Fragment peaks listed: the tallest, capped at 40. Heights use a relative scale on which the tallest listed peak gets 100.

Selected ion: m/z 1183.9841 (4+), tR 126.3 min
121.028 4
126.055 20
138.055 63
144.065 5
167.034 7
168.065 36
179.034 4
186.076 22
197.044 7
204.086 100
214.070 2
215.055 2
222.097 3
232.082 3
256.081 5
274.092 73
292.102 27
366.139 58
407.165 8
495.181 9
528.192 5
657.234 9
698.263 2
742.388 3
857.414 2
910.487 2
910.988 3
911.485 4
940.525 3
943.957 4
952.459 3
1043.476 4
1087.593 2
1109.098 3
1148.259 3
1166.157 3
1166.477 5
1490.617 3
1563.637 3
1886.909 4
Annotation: no ion series assigned
Proposed peptide: none found
Neutral mass: 4731.907 Da

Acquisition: Taxon: Homo sapiens. Experimental condition: material: intervertebral disc; extract: 4M guanidine hydrochloride extract, tryptic peptides; fraction: high pH reversed-phase fraction 2. Proteins were proteolysed with trypsin. Peptides were fragmented with HCD and the spectra were recorded on Orbitrap Fusion Lumos.